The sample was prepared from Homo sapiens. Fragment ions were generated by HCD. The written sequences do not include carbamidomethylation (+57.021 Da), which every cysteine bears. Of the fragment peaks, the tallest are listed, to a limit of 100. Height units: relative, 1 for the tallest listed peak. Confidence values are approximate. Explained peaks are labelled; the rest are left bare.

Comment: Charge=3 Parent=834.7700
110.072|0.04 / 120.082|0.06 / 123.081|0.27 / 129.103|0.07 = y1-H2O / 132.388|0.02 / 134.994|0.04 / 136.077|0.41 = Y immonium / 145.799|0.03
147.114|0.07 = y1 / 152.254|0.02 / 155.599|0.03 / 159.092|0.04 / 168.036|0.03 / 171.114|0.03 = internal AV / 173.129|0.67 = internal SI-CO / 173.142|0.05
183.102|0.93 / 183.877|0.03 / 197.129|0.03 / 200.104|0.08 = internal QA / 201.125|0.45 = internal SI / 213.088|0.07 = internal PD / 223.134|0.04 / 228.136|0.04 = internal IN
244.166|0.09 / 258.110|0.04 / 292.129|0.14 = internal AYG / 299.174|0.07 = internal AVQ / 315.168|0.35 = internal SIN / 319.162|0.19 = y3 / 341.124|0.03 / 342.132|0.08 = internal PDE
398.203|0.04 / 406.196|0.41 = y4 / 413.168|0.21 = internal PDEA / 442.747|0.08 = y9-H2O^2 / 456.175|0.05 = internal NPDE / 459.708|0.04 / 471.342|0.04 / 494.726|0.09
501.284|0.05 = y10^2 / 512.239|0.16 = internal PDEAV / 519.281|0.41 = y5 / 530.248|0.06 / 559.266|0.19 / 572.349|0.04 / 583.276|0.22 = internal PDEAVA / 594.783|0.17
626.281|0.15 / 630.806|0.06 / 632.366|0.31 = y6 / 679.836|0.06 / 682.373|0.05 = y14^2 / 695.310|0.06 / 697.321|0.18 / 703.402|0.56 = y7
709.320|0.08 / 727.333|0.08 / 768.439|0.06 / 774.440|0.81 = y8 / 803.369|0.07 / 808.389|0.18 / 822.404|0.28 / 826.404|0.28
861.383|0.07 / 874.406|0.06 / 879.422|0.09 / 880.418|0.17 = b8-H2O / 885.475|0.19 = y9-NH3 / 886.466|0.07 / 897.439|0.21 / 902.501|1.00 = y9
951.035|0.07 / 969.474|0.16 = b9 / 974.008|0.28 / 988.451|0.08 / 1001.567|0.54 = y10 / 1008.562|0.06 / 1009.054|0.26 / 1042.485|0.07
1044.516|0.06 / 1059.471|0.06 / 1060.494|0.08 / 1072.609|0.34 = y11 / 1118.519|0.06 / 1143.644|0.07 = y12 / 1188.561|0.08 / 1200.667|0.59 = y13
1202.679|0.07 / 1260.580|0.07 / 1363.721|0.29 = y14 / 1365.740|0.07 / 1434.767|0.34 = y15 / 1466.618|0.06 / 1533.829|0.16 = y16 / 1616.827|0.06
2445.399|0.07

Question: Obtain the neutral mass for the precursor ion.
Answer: 2501.288 Da [(m/z − 1.00728) × 3].

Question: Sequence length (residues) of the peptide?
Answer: It has 25 residues.

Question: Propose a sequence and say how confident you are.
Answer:
1. NKSINPDEAVAYGAAVQAAILSGDK (99%)

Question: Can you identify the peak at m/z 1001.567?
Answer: m/z 1001.567 corresponds to y10, i.e. the last 10 residues (VQAAILSGDK), charge 1+.